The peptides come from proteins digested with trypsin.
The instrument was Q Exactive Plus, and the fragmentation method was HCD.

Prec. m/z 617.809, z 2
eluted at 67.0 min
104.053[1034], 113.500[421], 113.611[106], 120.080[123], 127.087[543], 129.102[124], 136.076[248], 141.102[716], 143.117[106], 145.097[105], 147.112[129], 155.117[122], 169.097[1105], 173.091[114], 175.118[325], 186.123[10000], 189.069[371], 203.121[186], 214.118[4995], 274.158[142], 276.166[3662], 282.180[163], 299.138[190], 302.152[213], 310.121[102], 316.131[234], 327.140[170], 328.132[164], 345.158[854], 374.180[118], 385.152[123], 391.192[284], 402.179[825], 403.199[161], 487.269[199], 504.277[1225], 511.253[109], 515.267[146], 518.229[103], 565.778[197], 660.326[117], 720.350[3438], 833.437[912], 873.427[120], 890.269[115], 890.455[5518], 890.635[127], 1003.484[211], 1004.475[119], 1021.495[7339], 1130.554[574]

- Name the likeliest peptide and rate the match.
    NVMGITDIDTR [99%]

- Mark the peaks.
  104.053 → Imm-M
175.118 → y1
186.123 → a2
189.069 → internal MG
214.118 → b2
276.166 → y2
302.152 → internal MGI
328.132 → b3-17
345.158 → b3
385.152 → b4-17
391.192 → y3
402.179 → b4
403.199 → internal MGIT
487.269 → a5
504.277 → y4
511.253 → y9^2
515.267 → b5
720.350 → y6
833.437 → y7
873.427 → y8-17
890.455 → y8
1003.484 → y9-18
1004.475 → y9-17
1021.495 → y9

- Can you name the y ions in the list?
  y1, y2, y3, y4, y6, y7, y8 and y9.

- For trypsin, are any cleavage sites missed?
  Count: 0.

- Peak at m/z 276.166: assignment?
  m/z 276.166 is assigned as y2, that is, the last 2 residues (TR), charge 1+.

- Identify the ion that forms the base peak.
  What appears at m/z 186.123 is a2, namely the first 2 residues (NV), charge 1+, minus CO.